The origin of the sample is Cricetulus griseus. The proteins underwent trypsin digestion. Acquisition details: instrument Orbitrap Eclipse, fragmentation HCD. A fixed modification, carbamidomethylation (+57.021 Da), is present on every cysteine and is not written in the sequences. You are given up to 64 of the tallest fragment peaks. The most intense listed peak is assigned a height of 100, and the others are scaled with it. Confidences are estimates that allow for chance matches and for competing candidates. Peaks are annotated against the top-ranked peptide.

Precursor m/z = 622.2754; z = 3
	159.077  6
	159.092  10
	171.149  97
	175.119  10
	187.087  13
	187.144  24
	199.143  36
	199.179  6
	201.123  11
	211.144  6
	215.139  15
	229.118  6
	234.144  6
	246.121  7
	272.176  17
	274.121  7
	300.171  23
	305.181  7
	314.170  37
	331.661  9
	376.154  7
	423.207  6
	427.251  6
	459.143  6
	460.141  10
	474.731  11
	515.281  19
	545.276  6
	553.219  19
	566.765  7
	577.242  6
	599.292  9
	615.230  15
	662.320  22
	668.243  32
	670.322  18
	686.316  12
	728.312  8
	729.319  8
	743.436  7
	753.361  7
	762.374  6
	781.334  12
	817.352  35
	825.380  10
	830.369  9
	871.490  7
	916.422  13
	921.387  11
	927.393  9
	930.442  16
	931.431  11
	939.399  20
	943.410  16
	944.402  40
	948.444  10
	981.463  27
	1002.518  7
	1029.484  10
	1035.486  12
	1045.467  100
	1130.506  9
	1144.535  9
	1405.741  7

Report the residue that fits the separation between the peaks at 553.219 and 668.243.
Observed 115.024, residue mass 115.027, matched to aspartate (D).

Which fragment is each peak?
y1 (175.119) | y3 (553.219) | y4 (668.243) | y5 (781.334) | y7 (939.399) | b5 (515.281) | b6 (662.320) | b6^2 (331.661) | b7 (825.380) | b11^2 (599.292) | y7-H2O (921.387) | b13-NH3^2 (728.312) | imm. W (159.092)

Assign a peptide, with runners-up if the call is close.
KGTDIM[+15.9949]YTGTIDCW[+31.9898]R (90%)

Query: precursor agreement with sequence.
Calculated m/z 622.2783 implies an error of -4.7 ppm.

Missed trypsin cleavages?
Missed cleavages: 1; C-terminal to K1.